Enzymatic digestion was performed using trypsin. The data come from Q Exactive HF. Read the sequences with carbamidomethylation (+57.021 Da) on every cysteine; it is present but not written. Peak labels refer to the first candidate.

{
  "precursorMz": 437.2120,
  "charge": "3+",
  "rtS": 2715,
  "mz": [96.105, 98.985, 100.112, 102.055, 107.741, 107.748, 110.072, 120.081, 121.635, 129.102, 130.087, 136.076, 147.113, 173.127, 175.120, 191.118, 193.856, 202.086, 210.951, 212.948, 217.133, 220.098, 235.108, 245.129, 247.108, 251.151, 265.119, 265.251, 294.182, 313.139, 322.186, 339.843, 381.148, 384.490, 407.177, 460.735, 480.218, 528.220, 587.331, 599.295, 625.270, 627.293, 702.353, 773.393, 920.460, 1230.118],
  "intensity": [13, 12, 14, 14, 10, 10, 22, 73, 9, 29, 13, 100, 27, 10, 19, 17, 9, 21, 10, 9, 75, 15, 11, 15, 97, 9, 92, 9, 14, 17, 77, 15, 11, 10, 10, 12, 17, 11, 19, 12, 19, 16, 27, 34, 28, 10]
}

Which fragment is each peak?
- 136.076: immonium Y
- 265.119: a2
- 217.133: internal-PF-CO
- 120.081: immonium F
- 773.393: y7
- 129.102: y1-H2O
- 920.460: y8
- 147.113: y1
- 702.353: y6
- 110.072: immonium H
- 587.331: y5
- 625.270: internal-PFADGH
- 339.843: y9(3+)
- 245.129: internal-PF
- 294.182: y2
- 102.055: a1
- 130.087: y1-NH3
- 460.735: y8(2+)

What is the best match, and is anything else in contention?
1) EYPFADGHVFK, probability 0.99